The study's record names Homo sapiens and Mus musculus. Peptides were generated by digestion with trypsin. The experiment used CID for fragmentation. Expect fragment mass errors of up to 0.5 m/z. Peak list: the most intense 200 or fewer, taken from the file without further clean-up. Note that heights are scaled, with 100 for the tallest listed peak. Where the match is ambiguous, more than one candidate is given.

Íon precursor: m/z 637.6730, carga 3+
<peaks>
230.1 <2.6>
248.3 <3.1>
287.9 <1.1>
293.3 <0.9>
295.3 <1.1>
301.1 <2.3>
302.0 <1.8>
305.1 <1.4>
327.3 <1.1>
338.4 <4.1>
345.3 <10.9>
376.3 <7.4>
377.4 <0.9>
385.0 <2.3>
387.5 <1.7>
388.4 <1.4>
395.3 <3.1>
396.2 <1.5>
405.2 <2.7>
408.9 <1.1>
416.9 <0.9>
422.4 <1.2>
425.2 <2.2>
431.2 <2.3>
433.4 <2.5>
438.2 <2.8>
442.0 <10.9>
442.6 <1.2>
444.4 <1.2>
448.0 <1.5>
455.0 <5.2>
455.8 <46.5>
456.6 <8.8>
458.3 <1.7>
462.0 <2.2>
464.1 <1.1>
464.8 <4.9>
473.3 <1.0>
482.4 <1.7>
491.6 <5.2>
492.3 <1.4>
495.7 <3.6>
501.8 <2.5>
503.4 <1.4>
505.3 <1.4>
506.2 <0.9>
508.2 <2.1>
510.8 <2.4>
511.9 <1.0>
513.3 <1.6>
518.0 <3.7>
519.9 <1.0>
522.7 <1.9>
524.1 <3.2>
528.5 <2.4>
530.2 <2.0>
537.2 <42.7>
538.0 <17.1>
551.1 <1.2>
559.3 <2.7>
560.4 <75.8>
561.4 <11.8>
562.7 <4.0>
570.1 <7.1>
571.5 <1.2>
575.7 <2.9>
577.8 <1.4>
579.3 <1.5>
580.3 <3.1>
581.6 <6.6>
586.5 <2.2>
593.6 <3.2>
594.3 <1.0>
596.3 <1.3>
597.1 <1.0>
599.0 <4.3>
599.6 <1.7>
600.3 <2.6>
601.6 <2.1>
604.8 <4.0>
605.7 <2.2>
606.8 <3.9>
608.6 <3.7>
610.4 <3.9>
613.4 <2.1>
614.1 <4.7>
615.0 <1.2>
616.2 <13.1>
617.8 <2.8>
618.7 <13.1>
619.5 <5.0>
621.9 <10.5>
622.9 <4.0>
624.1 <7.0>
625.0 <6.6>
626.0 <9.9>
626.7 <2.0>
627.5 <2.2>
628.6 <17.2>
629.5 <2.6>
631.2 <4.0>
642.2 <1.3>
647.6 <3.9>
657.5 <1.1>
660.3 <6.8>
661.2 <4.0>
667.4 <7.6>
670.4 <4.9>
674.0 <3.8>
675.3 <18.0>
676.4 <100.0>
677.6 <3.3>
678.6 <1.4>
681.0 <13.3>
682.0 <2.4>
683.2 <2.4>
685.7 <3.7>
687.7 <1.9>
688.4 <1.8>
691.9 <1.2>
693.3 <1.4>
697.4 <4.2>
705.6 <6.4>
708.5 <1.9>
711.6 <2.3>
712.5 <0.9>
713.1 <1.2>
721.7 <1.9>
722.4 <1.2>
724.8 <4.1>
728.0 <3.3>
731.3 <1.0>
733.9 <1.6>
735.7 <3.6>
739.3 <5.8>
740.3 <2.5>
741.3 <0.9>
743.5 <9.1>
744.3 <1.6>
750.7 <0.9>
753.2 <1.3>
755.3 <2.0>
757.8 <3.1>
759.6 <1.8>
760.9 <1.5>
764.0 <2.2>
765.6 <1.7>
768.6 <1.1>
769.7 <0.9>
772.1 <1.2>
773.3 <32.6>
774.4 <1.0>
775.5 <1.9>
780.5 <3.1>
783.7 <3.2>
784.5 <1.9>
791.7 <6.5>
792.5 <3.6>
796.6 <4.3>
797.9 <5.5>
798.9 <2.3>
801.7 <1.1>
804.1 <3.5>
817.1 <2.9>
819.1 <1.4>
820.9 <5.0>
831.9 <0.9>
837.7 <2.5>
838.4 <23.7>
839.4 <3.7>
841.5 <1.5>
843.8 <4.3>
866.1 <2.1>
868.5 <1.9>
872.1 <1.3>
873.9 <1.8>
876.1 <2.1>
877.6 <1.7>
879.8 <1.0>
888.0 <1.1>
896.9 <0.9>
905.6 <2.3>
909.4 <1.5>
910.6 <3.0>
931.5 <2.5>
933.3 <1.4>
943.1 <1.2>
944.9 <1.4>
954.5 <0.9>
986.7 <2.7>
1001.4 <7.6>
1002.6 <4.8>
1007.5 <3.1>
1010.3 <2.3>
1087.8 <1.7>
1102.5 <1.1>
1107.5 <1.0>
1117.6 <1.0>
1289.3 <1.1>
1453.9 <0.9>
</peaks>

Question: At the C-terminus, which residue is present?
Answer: Lysine, symbol K.

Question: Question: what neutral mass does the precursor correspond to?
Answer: The expression (m/z − 1.00728) × 3 evaluates to 1909.997 Da.

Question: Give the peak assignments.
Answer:
- b1, 345.3
- y1, 376.3
- y1 isotope, 377.4
- b2, 442.0
- b6^2+, 455.8
- b7^2+, 537.2
- y3, 560.4
- y3 isotope, 561.4
- b8^2+, 618.7
- b4, 660.3
- y4, 675.3
- b9^2+, 676.4
- b5, 773.3
- b5 isotope, 774.4
- y5, 838.4
- y5 isotope, 839.4
- b6, 910.6

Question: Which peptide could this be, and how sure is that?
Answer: [TMT6plex]-DPAFLHYYDPSK[TMT6plex]
Match confidence: near certain

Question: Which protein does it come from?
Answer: Pleckstrin-2 (PLEK2, Q9NYT0, Homo sapiens), residues 274 to 285 (not unique: other genes encoding it, 1).